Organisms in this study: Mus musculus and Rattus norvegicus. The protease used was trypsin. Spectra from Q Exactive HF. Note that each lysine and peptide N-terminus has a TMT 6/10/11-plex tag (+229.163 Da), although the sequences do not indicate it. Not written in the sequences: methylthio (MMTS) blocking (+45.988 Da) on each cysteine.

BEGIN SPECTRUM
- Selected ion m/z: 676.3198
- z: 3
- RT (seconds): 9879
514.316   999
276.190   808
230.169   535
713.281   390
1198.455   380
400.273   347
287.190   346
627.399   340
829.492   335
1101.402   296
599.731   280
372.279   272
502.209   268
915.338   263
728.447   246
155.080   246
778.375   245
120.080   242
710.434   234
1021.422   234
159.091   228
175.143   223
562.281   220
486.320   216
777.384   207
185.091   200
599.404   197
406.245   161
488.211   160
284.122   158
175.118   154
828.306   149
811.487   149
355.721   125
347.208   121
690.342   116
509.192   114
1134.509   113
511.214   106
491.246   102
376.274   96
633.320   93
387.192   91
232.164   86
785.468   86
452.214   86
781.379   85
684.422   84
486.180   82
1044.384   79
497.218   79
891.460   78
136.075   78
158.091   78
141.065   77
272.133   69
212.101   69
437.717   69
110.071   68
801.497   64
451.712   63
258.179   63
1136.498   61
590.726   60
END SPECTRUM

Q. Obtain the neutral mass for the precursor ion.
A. Taking the proton mass 1.00728 off the m/z and then multiplying by 3 gives 2025.938 Da.

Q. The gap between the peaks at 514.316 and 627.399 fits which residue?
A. Taking the difference yields 113.083, in agreement with leucine or isoleucine (L/I), residue mass 113.084.

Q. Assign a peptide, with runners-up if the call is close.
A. GLNLTTPGESDGFCANR
How sure: very high

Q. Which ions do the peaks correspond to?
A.
- 514.316: b3
- 230.169: cleaved tag
- 713.281: y6
- 1198.455: y11
- 400.273: b2
- 287.190: b1
- 627.399: b4
- 829.492: b6
- 1101.402: y10
- 599.731: y11^2
- 372.279: a2
- 915.338: y8
- 728.447: b5
- 155.080: internal-PG
- 120.080: imm(F)
- 710.434: b5-18
- 486.320: a3
- 599.404: a4
- 284.122: internal-PGE
- 175.118: y1
- 828.306: y7
- 811.487: b6-18
- 509.192: y4
- 486.180: internal-PGESD
- 1044.384: y9
- 158.091: y1-17
- 272.133: y2-17
- 801.497: a6
- 590.726: y11-18^2

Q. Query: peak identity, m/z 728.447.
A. The signal at m/z 728.447 corresponds to b5, namely the first 5 residues (GLNLT), charge 1+.

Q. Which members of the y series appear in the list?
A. y1, y4, y6, y7, y8, y9, y10 and y11.

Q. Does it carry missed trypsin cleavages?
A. No missed cleavages.

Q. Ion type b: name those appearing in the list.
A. b1, b2, b3, b4, b5 and b6.